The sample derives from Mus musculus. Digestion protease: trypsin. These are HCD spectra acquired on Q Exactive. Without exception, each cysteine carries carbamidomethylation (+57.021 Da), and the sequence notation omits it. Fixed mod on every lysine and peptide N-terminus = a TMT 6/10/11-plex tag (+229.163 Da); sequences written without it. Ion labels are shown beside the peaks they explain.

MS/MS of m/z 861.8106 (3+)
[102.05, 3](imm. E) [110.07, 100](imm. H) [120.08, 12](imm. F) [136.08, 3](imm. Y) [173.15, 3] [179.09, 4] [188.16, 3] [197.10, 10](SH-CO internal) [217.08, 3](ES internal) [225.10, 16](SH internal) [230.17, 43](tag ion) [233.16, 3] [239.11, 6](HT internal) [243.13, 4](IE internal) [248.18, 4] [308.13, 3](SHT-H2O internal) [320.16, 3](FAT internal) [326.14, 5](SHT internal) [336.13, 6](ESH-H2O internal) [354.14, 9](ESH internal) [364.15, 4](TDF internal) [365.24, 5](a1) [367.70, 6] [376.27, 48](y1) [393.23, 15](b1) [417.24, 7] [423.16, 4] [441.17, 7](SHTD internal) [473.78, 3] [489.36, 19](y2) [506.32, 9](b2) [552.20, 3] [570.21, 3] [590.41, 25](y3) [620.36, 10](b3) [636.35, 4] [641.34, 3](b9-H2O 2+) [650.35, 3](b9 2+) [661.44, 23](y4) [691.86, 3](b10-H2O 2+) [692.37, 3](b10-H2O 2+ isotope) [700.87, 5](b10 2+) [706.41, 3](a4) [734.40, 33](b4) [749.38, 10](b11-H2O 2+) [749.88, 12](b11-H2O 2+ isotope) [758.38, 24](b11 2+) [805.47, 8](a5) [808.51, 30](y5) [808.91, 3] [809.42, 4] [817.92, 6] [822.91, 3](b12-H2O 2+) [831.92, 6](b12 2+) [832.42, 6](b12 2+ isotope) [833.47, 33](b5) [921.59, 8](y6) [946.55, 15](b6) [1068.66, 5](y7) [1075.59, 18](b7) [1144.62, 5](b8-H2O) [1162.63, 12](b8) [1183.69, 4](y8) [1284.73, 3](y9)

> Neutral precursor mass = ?
By the relation M = (m/z − 1.00728) × 3, M is 2582.410 Da.

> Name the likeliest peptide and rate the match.
YLNNVIESHTDFIFATIK [very strong, 99%]

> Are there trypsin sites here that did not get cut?
Zero missed sites.

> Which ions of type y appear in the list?
y1, y2, y3, y4, y5, y6, y7, y8 and y9.

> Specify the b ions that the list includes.
b1, b2, b3, b4, b5, b6, b7, b8, b9, b10, b11 and b12.